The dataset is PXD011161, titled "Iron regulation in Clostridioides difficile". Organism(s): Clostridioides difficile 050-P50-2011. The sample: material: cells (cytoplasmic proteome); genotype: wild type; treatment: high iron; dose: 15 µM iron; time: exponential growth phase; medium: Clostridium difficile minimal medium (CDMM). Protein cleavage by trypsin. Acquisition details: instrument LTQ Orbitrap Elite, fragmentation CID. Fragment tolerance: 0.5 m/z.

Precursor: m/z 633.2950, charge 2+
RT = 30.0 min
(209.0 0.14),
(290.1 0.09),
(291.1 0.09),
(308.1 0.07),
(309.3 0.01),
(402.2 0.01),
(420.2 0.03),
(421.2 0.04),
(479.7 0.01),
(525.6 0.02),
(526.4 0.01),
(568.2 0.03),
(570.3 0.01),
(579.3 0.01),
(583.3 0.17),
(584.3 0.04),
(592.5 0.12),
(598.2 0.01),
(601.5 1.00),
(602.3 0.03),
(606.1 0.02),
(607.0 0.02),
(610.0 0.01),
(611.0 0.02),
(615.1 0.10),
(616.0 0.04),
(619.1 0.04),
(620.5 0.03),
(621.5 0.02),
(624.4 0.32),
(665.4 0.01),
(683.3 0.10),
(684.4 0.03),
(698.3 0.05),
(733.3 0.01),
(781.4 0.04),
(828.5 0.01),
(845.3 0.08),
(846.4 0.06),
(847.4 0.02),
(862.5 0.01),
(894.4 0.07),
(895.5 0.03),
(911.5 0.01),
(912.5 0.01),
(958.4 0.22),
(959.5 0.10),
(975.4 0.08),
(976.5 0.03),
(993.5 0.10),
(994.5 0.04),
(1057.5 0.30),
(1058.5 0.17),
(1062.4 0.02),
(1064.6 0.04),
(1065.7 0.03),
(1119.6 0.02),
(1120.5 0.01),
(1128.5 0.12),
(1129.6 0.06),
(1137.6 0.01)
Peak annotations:
b2: 209.0
b3-H2O: 290.1
y3: 291.1
b3: 308.1
y4: 420.2
b4: 421.2
b5: 568.2
y5: 583.3
y5 13C: 584.3
precursor-H2O(2+): 624.4
b6: 683.3
b6 13C: 684.4
y6: 698.3
y7: 845.3
b7: 846.4
b7 13C: 847.4
y8: 958.4
y8 13C: 959.5
b8: 975.4
b8 13C: 976.5
y9: 1057.5
y9 13C: 1058.5
b9: 1062.4
y10: 1128.5
y10 13C: 1129.6
Likeliest peptide: HAVLM(+15.99)DYESGK 0.99
Molecular formula: C54H84N14O19S
Theoretical neutral mass: 1264.5758 Da
Mass error: -0.3 ppm
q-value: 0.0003
Neutral mass: 1264.575 Da